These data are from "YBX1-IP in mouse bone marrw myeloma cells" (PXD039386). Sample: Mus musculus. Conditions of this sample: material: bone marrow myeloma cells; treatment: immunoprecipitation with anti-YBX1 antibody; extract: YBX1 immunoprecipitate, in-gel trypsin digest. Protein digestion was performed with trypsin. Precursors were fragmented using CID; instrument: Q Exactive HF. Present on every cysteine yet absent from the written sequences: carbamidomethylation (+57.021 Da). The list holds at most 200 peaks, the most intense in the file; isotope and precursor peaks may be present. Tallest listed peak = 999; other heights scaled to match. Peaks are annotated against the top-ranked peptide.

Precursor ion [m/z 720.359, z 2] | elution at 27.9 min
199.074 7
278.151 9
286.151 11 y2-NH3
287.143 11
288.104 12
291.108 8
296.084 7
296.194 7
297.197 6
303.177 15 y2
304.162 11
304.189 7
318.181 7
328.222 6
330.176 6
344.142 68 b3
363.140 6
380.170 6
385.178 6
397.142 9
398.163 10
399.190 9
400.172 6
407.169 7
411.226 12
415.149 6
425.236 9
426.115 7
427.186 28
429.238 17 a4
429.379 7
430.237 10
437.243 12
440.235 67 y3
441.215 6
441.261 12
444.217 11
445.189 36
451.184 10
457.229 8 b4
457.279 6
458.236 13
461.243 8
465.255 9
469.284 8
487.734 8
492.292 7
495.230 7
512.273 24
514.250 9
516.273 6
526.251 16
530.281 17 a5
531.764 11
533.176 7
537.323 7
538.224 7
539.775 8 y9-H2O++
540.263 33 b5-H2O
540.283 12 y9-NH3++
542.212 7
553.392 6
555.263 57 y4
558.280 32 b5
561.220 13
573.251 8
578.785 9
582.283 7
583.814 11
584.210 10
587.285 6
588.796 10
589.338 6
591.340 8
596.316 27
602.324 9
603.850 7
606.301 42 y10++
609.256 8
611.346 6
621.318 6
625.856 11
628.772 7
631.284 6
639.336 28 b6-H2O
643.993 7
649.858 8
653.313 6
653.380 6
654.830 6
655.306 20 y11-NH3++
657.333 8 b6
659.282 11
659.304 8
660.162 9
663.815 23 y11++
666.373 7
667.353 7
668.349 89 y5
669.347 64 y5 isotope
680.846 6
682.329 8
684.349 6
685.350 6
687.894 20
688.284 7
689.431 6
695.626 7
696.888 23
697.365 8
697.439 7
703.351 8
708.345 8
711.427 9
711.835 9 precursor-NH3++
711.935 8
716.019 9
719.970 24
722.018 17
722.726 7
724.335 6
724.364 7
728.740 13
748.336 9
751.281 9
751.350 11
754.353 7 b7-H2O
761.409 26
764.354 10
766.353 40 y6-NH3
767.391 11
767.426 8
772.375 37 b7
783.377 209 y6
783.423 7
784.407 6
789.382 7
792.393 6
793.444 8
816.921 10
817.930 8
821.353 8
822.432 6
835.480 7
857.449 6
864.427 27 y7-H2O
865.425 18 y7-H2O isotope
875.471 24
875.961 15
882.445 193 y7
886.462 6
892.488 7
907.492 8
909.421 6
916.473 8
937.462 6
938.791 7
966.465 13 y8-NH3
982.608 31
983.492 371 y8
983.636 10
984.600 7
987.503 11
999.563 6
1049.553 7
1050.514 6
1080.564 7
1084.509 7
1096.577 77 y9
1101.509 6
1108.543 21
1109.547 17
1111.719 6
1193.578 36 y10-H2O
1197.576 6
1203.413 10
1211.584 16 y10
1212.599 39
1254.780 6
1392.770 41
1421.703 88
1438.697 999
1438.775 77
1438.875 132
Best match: LDDLTVDLDHQR
Confidence: almost certain
Not ruled out: none found
Modified residues: none
Theoretical neutral mass: 1438.7052 Da
Share of listed intensity explained: 38%
Taxon: Mus musculus
Cleavage: one end was not made by the enzyme
Order not shown by the fragments: Q11-R12